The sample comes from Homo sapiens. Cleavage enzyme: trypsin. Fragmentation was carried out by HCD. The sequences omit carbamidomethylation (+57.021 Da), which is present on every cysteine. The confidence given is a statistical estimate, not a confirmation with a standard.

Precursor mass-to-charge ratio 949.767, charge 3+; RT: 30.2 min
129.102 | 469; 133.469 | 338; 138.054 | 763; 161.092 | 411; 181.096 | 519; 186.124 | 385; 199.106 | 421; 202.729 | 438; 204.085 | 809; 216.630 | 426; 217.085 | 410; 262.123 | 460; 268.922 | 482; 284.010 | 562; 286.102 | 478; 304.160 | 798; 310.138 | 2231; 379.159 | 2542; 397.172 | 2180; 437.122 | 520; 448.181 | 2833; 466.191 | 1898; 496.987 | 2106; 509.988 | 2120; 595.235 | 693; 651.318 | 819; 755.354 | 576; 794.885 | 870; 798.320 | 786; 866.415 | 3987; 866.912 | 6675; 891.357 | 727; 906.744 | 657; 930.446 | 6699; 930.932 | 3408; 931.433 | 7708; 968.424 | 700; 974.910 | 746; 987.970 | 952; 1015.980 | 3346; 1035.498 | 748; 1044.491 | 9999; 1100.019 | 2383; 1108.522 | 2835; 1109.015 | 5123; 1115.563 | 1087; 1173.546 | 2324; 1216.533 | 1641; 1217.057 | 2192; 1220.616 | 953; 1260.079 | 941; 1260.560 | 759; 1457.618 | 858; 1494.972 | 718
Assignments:
- y2 +ER, 304.160
- y8, 930.446
- y10 +GK, 1115.563
- y12(2+) +GE, 651.318
- y18(2+), 866.415
- y19(2+) +E, 930.932
- y21(2+) +GL, 1015.980
- y22(2+) +G, 1044.491
- y23(2+) +Q, 1108.522
- y26(2+) +SSE, 1260.079
- b3-18, 310.138
- b4-18, 397.172
- b8-18, 798.320
- b10-18, 968.424
- a2, 199.106
- internal GK, 186.124
- y18(2+) M+1, 866.912
- y19(2+) M+1, 931.433
- y23(2+) M+1, 1109.015
Best hit: EPTSSEQGGLEGSGSAAGEGKPALSEEER selected as M+1
Est. probability: 0.90
Chemical formula: C114H184N34O51
Calculated mass: 2845.2850 Da
Share of listed intensity explained: 62%
Backbone bonds with an ion: 10 of 28
Neutral mass: 2846.279 Da (M+1 peak)